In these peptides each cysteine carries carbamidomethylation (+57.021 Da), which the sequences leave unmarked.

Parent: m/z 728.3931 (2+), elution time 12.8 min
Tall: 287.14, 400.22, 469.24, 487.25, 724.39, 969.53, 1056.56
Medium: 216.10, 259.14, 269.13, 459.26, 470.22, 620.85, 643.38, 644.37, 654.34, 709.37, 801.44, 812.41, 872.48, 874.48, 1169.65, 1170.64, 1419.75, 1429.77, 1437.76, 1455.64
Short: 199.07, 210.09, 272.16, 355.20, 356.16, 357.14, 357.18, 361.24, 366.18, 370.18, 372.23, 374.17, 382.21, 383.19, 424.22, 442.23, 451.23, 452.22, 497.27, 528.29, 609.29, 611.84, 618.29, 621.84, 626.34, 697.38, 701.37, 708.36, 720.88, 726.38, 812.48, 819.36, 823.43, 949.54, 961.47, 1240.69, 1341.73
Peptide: NTALSPAASPNATLK
Match confidence: secure
Mods: none
Molecular formula: C62H106N18O22
Monoisotopic mass: 1454.7729 Da
Explained intensity: 72%
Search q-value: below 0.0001
Source protein: Outer membrane autotransporter barrel domain protein (Amuc_1537, B2ULH1)
Organism: Akkermansia muciniphila
Explained peaks:
969.53  y10+
1056.56  y11+
487.25  b5+
400.22  b4+
287.14  b3+
469.24  b5-H2O+
801.44  y8+
643.38  y6+
216.10  b2+
269.13  b3-H2O+
459.26  a5+
872.48  y9+
470.22  b5-NH3+
259.14  a3+
1169.65  y12+
620.85  y13++
383.19  b4-NH3+
382.21  b4-H2O+
497.27  PNATL internal
1240.69  y13+
1341.73  y14+
361.24  y3+
424.22  PAASP internal
708.36  b8-H2O+
611.84  y13-H2O++
372.23  a4+
726.38  b8+
626.34  y6-NH3+
199.07  b2-NH3+

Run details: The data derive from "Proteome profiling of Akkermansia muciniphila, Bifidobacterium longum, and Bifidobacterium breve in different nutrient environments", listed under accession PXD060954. Source species: Akkermansia muciniphila ATCC BAA-835. The digesting enzyme was trypsin. MS instrument: timsTOF Pro.